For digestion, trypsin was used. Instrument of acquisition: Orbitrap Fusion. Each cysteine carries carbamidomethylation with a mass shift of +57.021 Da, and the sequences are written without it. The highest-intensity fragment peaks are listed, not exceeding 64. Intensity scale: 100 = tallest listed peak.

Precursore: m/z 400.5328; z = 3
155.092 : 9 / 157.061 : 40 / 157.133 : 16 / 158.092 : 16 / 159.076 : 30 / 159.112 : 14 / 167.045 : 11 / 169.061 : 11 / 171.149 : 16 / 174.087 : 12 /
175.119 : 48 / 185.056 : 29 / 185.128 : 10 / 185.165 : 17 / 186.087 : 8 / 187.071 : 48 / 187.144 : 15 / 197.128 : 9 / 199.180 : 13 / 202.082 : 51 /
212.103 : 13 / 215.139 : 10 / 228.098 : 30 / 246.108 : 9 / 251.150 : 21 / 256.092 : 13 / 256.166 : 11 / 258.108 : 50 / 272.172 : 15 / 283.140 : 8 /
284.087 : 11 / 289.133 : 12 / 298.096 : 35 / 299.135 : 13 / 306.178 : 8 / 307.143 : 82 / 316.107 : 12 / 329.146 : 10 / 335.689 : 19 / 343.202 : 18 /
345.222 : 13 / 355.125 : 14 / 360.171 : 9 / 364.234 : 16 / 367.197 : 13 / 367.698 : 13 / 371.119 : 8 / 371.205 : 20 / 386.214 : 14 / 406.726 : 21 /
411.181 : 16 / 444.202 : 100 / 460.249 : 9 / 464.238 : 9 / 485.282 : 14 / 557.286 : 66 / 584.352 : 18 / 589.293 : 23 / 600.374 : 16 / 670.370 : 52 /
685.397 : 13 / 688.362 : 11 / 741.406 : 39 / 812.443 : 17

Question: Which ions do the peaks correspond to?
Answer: a2 174.087, b2-NH3 185.056, b2 202.082, b3-NH3 256.092, AAL internal 256.166, ADA internal 258.108, y2-H2O 289.133, y2 307.143, ADAA internal 329.146, y5++ 335.689, LLH internal 364.234, b4-NH3 371.119, y6++ 371.205, y7++ 406.726, LHC internal 411.181, y3 444.202, y8++ 464.238, y4 557.286, y5 670.370, y6 741.406, y7 812.443

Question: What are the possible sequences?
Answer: SNADAALLHCK (confident)

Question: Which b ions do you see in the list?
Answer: b2.

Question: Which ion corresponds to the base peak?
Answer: m/z 444.202, ion y3, the last 3 residues (HCK), charge 1+.